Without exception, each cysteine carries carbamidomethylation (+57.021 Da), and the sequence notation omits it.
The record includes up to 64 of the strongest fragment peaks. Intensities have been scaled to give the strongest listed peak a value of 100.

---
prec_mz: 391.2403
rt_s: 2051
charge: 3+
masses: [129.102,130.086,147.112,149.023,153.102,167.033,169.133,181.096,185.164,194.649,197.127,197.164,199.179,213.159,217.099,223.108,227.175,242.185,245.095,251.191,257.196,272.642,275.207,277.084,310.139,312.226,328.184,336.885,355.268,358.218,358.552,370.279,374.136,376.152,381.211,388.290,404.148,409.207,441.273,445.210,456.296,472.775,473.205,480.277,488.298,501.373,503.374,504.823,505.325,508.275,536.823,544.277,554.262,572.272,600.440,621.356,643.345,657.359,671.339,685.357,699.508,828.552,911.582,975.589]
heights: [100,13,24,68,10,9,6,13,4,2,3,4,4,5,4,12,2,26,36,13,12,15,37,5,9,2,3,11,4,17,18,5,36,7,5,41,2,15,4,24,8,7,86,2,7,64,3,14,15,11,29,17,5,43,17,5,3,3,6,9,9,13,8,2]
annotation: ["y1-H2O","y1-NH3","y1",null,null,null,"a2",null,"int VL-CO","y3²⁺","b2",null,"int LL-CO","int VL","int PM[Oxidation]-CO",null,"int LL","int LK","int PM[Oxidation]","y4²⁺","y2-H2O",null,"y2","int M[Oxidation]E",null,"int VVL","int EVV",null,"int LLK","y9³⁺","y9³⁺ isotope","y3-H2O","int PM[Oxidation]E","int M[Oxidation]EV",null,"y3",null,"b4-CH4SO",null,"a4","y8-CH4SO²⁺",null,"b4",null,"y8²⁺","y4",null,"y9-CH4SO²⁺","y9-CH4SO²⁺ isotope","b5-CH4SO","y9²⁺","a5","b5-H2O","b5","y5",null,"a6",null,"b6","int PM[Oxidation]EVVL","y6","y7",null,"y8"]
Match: VPM[Oxidation]EVVLLKK
Probability correct: 0.99
Mods: oxidation on M3 | From protein: Serine/threonine-protein kinase pim-1 (PIM1, P11309) | Protein's organism: Homo sapiens | Observed mass: 1170.699 Da

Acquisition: Sample source (organism): Homo sapiens. Digested with trypsin. For these spectra the fragmentation method was HCD.